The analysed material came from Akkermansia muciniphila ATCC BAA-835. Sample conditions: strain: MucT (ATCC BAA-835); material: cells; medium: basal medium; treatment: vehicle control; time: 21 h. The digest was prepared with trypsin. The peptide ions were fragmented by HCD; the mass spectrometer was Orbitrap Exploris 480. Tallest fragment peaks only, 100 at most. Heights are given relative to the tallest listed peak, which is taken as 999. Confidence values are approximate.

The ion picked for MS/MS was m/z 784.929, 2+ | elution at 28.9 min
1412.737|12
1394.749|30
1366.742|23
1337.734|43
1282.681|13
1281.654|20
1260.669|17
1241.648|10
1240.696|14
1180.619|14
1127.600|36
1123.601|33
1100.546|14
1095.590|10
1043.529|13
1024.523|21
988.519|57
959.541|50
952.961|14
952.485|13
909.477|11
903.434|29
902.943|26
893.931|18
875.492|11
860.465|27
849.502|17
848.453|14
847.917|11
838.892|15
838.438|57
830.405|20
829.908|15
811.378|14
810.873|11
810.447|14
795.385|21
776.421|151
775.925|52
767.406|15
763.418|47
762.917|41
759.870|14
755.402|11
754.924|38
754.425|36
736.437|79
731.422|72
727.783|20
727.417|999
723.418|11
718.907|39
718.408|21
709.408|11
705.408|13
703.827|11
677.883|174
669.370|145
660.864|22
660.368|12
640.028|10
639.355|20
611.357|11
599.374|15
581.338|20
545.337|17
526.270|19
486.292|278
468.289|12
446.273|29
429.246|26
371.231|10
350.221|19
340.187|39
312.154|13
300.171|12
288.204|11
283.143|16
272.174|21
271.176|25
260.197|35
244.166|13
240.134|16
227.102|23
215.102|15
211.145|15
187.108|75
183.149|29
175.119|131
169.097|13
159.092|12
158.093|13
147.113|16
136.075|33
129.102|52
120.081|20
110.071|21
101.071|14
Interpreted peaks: 175.12 y1; 288.20 y2; 446.27 y4; 545.34 y5; 731.42 y6; 860.47 y7; 988.52 y8; 677.88 y11++; 727.42 y12++; 215.10 b2; 312.15 b3; 581.34 b5; 709.41 b6; 838.44 b7; 1024.52 b8; 1123.60 b9; 1180.62 b10; 1281.65 b11; 1394.75 b12; 158.09 y1-NH3; 271.18 y2-NH3; 429.25 y4-NH3; 1127.60 y9-NH3; 1240.70 y10-NH3; 1337.73 y11-NH3; 669.37 y11-NH3++; 718.41 y12-H2O++; 718.91 y12-NH3++; 187.11 a2; 810.45 a7; 1095.59 a9; 1366.74 a12; 775.93 precursor-H2O++; 776.42 precursor-NH3++; 183.15 internal-PI-CO; 211.15 internal-PI; 371.23 internal-VGTL; 101.07 imm. Q; 159.09 imm. W
Best candidate: DVPIRQEWVGTLR
Assignment confidence: 99%
Modifications: none | From protein: Efflux transporter, RND family, MFP subunit (Amuc_2041, B2UP80) | Protein's organism: Akkermansia muciniphila | Measured neutral mass: 1567.843 Da | Stretches of unproven order: I4-R5